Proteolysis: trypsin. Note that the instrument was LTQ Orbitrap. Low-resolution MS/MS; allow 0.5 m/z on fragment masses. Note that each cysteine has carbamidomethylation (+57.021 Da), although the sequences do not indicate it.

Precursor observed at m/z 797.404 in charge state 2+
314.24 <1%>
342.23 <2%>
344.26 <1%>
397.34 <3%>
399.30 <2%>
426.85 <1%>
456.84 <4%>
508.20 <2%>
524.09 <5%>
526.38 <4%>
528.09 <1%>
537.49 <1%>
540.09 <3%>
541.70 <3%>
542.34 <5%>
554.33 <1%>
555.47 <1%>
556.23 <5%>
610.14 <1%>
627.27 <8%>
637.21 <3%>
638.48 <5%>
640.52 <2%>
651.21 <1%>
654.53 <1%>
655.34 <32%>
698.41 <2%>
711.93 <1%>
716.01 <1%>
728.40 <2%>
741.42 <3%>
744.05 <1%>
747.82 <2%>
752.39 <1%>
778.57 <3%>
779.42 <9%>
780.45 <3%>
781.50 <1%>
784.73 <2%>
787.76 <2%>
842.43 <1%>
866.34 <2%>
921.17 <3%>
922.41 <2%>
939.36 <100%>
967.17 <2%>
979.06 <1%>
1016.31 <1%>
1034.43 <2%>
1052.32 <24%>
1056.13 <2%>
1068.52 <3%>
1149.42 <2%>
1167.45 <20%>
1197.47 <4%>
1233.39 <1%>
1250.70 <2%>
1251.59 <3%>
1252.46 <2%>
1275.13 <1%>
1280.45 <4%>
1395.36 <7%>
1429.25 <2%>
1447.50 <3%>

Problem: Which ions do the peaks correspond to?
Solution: y3 +SYK at 397.34, y4 +E at 526.38, y8 at 939.36, y9 +L at 1052.32, y10 +D at 1167.45, y11 +L at 1280.45, b5 at 542.34, b6 +L at 655.34, b10 at 1068.52, b11 +E at 1197.47, b13 +SY at 1447.50, y8-H2O at 921.17, b5-H2O at 524.09, b6-H2O at 637.21

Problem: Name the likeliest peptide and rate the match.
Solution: VVDLDLPNTTESYK
Match confidence: 99%

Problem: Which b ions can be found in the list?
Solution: b5, b6, b10, b11 and b13.

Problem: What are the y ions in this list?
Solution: y3, y4, y8, y9, y10 and y11.

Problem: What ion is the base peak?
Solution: At m/z 939.36 the ion is y8, which denotes the last 8 residues (PNTTESYK), charge 1+.

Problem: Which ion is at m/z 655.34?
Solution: The annotation at m/z 655.34 is b6, which stands for the first 6 residues (VVDLDL), charge 1+.